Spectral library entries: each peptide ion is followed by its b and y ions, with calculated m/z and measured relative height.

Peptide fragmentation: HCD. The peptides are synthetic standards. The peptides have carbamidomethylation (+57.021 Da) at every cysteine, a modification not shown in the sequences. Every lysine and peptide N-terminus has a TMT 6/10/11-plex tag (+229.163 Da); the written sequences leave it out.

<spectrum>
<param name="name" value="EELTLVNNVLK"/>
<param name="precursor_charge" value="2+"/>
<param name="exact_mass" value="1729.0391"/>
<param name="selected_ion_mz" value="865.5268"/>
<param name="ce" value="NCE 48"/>
<ms2>
<Peak mass="359.213" rel_int="600" ion="b1"/>
<Peak mass="376.276" rel_int="440" ion="y1"/>
<Peak mass="488.255" rel_int="1000" ion="b2"/>
<Peak mass="489.360" rel_int="190" ion="y2"/>
<Peak mass="588.428" rel_int="50" ion="y3"/>
<Peak mass="601.339" rel_int="460" ion="b3"/>
<Peak mass="702.387" rel_int="600" ion="b4"/>
<Peak mass="815.471" rel_int="250" ion="b5"/>
<Peak mass="914.540" rel_int="80" ion="b6"/>
<Peak mass="1028.583" rel_int="70" ion="b7"/>
<Peak mass="1142.625" rel_int="20" ion="b8"/>
</ms2>
</spectrum>

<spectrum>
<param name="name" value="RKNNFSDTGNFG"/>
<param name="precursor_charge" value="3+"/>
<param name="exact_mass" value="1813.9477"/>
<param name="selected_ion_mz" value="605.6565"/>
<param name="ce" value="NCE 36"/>
<ms2>
<Peak mass="223.108" rel_int="240" ion="y2"/>
<Peak mass="429.290" rel_int="20" ion="b3^2"/>
<Peak mass="486.311" rel_int="30" ion="b4^2"/>
<Peak mass="559.845" rel_int="10" ion="b5^2"/>
<Peak mass="603.361" rel_int="20" ion="b6^2"/>
<Peak mass="660.875" rel_int="420" ion="b7^2"/>
<Peak mass="711.399" rel_int="70" ion="b8^2"/>
<Peak mass="739.909" rel_int="360" ion="b9^2"/>
<Peak mass="796.931" rel_int="1000" ion="b10^2"/>
</ms2>
</spectrum>

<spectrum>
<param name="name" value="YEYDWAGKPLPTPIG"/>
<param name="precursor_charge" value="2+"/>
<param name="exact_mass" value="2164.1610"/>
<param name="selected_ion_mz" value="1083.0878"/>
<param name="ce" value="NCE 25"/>
<ms2>
<Peak mass="286.176" rel_int="190" ion="y3"/>
<Peak mass="393.234" rel_int="70" ion="b1"/>
<Peak mass="484.277" rel_int="250" ion="y5"/>
<Peak mass="522.276" rel_int="110" ion="b2"/>
<Peak mass="685.339" rel_int="50" ion="b3"/>
<Peak mass="694.413" rel_int="290" ion="y7"/>
<Peak mass="736.385" rel_int="240" ion="b8^2"/>
<Peak mass="784.911" rel_int="30" ion="b9^2"/>
<Peak mass="800.366" rel_int="390" ion="b4"/>
<Peak mass="841.453" rel_int="770" ion="b10^2"/>
<Peak mass="889.980" rel_int="40" ion="b11^2"/>
<Peak mass="940.503" rel_int="1000" ion="b12^2"/>
<Peak mass="986.446" rel_int="70" ion="b5"/>
<Peak mass="989.030" rel_int="20" ion="b13^2"/>
<Peak mass="1045.572" rel_int="490" ion="b14^2"/>
<Peak mass="1051.671" rel_int="30" ion="y8"/>
<Peak mass="1057.483" rel_int="120" ion="b6"/>
<Peak mass="1108.693" rel_int="110" ion="y9"/>
<Peak mass="1114.504" rel_int="30" ion="b7"/>
<Peak mass="1179.730" rel_int="60" ion="y10"/>
<Peak mass="1365.809" rel_int="160" ion="y11"/>
<Peak mass="1471.762" rel_int="210" ion="b8"/>
<Peak mass="1480.836" rel_int="20" ion="y12"/>
<Peak mass="1643.899" rel_int="30" ion="y13"/>
<Peak mass="1681.899" rel_int="100" ion="b10"/>
<Peak mass="1880.000" rel_int="10" ion="b12"/>
</ms2>
</spectrum>